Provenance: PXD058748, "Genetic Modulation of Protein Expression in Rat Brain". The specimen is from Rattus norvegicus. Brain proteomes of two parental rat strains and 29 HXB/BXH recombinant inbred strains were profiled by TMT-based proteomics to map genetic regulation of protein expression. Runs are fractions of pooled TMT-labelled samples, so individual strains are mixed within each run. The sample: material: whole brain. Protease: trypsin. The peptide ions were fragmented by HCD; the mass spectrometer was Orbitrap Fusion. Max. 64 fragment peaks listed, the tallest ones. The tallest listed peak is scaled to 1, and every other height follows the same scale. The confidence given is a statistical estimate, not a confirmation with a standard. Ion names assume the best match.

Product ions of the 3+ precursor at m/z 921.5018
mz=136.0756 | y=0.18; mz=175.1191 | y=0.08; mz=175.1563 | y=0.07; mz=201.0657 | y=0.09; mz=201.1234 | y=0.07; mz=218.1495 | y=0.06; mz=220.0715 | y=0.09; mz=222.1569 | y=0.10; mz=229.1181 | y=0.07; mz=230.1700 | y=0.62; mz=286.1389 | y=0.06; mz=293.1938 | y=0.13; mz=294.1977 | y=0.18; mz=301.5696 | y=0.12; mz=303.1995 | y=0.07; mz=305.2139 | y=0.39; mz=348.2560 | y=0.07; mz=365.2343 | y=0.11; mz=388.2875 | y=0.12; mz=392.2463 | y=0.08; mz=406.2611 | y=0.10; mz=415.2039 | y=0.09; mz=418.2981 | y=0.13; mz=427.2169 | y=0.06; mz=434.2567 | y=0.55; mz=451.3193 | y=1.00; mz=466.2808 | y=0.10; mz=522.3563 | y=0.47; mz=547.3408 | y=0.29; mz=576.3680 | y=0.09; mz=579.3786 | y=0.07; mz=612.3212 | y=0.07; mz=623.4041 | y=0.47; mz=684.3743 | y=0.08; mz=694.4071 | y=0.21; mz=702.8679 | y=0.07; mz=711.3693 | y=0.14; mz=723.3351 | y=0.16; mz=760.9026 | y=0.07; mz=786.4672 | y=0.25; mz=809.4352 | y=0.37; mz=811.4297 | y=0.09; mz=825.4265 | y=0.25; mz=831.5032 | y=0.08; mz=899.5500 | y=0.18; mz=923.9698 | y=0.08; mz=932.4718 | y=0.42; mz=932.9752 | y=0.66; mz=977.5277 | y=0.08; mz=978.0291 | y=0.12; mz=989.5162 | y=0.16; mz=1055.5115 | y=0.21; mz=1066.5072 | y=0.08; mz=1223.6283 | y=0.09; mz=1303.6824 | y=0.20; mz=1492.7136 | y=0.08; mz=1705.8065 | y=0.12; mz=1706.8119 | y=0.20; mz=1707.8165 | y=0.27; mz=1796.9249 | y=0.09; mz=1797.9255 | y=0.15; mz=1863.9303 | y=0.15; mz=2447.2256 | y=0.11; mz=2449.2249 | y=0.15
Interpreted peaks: 136.0756 immonium Y; 201.1234 TV internal; 229.1181 VE internal; 303.1995 y3-H2O++; 305.2139 intact tag; 406.2611 a1; 415.2039 SRGN internal; 427.2169 PTVE internal; 434.2567 b1; 451.3193 y1; 522.3563 y2; 547.3408 b2; 612.3212 b8++; 623.4041 y3; 694.4071 b3; 711.3693 b10++; 760.9026 b11++; 786.4672 y4; 809.4352 b4; 825.4265 b12++; 899.5500 y5; 932.4718 b14++; 932.9752 b14++ M+1; 977.5277 y15++; 978.0291 y15++ M+1; 1223.6283 b8; 1863.9303 b14
Proposed sequence: (tmtpro)-EIFDSRGNPTVEVDLYTAK(tmtpro)
Confidence: secure
Competing matches: none
Molecular formula: C111[13C]14H198N26[15N]4O39; Calculated monoisotopic mass: 2761.4784 Da; Mass error: +1.9 ppm; Explained intensity: 59%; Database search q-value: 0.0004; Neutral mass: 2761.484 Da